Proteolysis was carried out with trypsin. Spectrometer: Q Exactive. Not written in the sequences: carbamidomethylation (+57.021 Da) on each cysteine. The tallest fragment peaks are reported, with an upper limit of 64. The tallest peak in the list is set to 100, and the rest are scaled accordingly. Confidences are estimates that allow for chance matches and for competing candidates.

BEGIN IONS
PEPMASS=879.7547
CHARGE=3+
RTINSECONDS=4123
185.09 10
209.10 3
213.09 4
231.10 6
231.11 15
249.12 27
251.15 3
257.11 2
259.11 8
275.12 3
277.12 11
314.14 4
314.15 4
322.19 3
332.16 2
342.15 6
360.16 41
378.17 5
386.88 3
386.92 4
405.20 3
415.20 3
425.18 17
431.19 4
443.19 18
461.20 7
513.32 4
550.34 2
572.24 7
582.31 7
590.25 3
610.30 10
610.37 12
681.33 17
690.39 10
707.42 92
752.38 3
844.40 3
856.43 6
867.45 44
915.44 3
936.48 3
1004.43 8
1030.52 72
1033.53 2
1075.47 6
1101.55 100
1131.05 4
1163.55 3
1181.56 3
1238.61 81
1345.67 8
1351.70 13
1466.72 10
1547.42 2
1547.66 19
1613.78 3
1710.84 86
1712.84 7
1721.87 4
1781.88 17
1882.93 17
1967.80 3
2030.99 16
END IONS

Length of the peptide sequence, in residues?
Peptide length = 22 residues.

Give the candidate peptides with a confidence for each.
EFTTEFTAPFDLHAYCPPPLQR, probability 0.99

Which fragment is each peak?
[(209.10, "int HA"), (213.09, "int TE-H2O"), (231.10, "int TE"), (249.12, "a2"), (251.15, "int LH"), (259.11, "b2-H2O"), (277.12, "b2"), (322.19, "int LHA"), (360.16, "b3-H2O"), (378.17, "b3"), (431.19, "int APFD"), (461.20, "b4-H2O"), (513.32, "y4"), (590.25, "b5-H2O"), (610.30, "int PFDLH"), (610.37, "y5"), (681.33, "int PFDLHA"), (690.39, "y6-NH3"), (707.42, "y6"), (867.45, "y7"), (1030.52, "y8"), (1101.55, "y9"), (1238.61, "y10"), (1351.70, "y11"), (1466.72, "y12"), (1613.78, "y13"), (1710.84, "y14"), (1781.88, "y15"), (1882.93, "y16")]